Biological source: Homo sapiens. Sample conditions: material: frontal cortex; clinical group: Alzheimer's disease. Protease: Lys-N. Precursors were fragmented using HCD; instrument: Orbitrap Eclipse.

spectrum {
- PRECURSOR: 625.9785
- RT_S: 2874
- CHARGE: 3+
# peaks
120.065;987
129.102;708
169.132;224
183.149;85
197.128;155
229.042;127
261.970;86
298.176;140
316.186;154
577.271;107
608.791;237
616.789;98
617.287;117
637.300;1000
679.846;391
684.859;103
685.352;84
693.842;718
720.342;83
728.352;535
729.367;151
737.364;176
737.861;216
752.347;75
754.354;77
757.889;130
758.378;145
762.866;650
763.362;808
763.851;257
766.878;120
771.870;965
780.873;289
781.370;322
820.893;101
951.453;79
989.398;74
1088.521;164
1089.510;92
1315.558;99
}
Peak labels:
- 120.065: y1
- 169.132: int PV-28
- 197.128: int PV
- 298.176: y3-18
- 316.186: y3
- 608.791: b10^2
- 637.300: b11^2
- 693.842: b12^2
- 728.352: b13-18^2
- 737.364: b13^2
- 737.861: b13^2 iso1
- 771.870: b14-18^2
- 780.873: b14^2
- 781.370: b14^2 iso1
- 820.893: b15-17^2
- 951.453: b8
- 1088.521: b9
Proposed peptides:
  KVYAC(cam)EVTHQGLSSPVT [99%]
Mods: carbamidomethylation on C5
Stretches of unproven order: K1-T8, P15-V16